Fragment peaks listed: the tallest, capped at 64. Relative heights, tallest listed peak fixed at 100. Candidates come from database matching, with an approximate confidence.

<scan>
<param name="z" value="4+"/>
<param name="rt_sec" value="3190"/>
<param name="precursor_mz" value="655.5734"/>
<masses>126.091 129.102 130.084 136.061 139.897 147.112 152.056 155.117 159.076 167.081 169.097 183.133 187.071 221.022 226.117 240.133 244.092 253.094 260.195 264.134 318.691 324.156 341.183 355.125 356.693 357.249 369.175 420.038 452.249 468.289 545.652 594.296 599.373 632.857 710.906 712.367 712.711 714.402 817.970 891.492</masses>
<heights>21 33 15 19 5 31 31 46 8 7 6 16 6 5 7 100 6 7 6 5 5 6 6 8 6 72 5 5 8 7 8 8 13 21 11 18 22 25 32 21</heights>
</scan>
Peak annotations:
147.112	y1
260.195	y2
357.249	y3
599.373	y5
714.402	y6
632.857	y11 2+
710.906	y12 2+
817.970	y14 2+
545.652	y14 3+
891.492	y15 2+
129.102	y1-H2O
130.084	y1-NH3
240.133	b3-H3PO4
369.175	b4-H3PO4
253.094	a2
159.076	int. GE-CO
187.071	int. GE
244.092	int. QD
324.156	int. PPE
452.249	int. PPEK
468.289	int. TLRP
Rank 1: S[Phospho]LGEQDQM[Oxidation]TLRPPEKVDLEPLK (confidence 99%)
Formula: C109H184N29O41PS
Theoretical neutral mass: 2618.2663 Da
Precursor mass error: -0.7 ppm
Share of listed intensity explained: 64%
Species: Homo sapiens
Precursor neutral mass: 2618.264 Da
Residues whose order the peaks leave open: S1-Q7, T9-L10, P12-V16, L18-E19

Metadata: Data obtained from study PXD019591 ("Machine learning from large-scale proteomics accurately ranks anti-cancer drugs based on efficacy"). Biological source: Homo sapiens. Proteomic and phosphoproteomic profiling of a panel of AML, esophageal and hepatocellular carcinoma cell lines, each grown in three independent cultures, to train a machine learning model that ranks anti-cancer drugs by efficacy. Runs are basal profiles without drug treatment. Proteolytic enzyme: trypsin. Instrument used: Q Exactive Plus.